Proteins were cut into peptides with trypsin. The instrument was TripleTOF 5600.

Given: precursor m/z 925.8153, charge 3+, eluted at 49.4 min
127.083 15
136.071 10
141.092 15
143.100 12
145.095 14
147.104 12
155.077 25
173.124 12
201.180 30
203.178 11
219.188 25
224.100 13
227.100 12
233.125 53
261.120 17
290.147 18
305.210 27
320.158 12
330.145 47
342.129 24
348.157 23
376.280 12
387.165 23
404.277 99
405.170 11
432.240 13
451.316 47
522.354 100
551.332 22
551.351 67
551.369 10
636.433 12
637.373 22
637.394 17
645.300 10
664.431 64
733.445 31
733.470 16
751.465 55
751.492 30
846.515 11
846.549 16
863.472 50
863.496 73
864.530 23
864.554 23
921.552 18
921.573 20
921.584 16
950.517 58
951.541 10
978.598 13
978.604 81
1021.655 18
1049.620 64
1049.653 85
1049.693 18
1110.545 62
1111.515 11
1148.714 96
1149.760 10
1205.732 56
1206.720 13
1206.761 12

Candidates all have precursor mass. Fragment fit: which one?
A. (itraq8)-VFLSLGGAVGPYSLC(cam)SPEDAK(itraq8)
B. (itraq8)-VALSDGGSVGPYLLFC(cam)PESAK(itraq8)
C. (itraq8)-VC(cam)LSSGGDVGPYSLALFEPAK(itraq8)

A fits best.

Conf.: 99%
Assignments:
305.210: cleaved tag
330.145: int PYS-H2O
342.129: int PED
348.157: int PYS
376.280: a1
404.277: b1
432.240: y5^2
451.316: y1
522.354: y2
551.351: b2
636.433: a3
637.373: y3
664.431: b3
733.445: b4-H2O
751.465: b4
846.549: b5-H2O
863.472: y5
864.554: b5
921.573: b6
950.517: y6
978.598: b7
1049.620: b8
1110.545: y7
1148.714: b9
1205.732: b10